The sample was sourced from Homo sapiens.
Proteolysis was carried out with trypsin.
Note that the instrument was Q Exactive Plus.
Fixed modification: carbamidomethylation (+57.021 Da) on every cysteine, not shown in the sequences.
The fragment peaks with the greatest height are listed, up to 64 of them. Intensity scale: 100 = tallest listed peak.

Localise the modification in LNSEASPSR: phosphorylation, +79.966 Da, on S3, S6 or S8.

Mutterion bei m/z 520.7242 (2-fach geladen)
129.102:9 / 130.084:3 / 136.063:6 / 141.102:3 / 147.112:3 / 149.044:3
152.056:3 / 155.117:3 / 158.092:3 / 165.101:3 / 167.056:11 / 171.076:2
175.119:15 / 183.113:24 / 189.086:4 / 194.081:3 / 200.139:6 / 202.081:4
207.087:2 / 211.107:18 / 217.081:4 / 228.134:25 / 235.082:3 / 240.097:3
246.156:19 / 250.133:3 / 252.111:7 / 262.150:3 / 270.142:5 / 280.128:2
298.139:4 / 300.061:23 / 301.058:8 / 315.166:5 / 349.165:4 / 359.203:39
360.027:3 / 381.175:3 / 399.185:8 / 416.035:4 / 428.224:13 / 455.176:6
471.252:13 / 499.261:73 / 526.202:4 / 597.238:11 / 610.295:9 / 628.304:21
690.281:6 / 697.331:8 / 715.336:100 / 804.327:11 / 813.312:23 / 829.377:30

The modification is on S6: LNSEAS[Phospho]PSR. The modification must be on S6, not on S8, to fit y2 at 262.150 and y3 at 359.203. What is seen for b3 at 315.166, y4 at 526.202 and y5 at 597.238 fits S6 and does not fit S3.

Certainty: very strong
Matched peaks: 158.09 -> y1-NH3 | 175.12 -> y1 | 189.09 -> internal SE-CO | 200.14 -> a2 | 202.08 -> internal NS | 211.11 -> b2-NH3 | 217.08 -> internal SE | 228.13 -> b2 | 250.13 -> y5-H3PO4^2 | 262.15 -> y2 | 298.14 -> b3-NH3 | 315.17 -> b3 | 359.20 -> y3 | 428.22 -> y4-H3PO4 | 455.18 -> y8-H2O^2 | 499.26 -> y5-H3PO4 | 526.20 -> y4 | 597.24 -> y5 | 628.30 -> y6-H3PO4 | 715.34 -> y7-H3PO4 | 813.31 -> y7 | 829.38 -> y8-H3PO4